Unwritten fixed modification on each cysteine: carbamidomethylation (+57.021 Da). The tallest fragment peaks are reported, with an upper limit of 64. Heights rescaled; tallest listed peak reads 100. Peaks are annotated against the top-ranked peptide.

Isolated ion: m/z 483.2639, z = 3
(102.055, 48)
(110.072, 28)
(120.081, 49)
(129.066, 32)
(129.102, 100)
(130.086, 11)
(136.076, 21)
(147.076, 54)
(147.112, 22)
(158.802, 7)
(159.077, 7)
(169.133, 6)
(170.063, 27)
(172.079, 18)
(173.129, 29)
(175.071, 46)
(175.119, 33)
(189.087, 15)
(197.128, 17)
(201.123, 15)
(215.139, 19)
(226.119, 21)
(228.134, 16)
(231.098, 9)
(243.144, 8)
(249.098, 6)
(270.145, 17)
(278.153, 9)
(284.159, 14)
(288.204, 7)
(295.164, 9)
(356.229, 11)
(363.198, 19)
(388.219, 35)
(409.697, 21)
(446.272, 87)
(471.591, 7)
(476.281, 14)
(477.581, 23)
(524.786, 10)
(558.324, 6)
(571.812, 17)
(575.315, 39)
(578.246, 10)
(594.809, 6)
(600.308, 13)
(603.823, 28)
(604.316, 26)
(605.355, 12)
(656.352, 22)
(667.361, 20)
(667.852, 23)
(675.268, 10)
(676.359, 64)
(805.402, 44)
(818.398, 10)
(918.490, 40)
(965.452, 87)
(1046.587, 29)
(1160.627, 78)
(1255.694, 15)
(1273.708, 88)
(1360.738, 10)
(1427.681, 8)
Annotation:
1273.708: y11
446.272: y4
1160.627: y10
676.359: y6
147.076: a2
102.055: imm E
175.071: b2
805.402: y7
918.490: y8
575.315: y5
175.119: y1
1046.587: y9
173.129: internal-SL-CO
477.581: precursor-NH3+++
215.139: internal-TL
270.145: b3-H2O
571.812: y10-H2O++
197.128: internal-TL-H2O
228.134: internal-LN
1255.694: y11-H2O
201.123: internal-SL
356.229: internal-LNK
1360.738: y12
231.098: internal-ET
243.144: internal-NK
159.077: internal-GT
288.204: y2
Possible sequences:
- SSLNKLETEGTLR | 99%
Modifications: none
Calculated monoisotopic mass: 1446.7678 Da
Explained intensity: 53%
Bond coverage: 11 of 12
Precursor neutral mass: 1446.770 Da
Residues whose order the peaks leave open: G10-T11

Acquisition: Species sampled: Homo sapiens. Sample details: strain: HCT116; material: cells; treatment: DSP crosslinking; extract: immunoprecipitation, on-bead tryptic digest. The enzyme used for digestion was trypsin. Spectra were acquired on Q Exactive Plus. These are deconvoluted peaks, so an ion of higher charge, the precursor included, can appear at its 1+ m/z.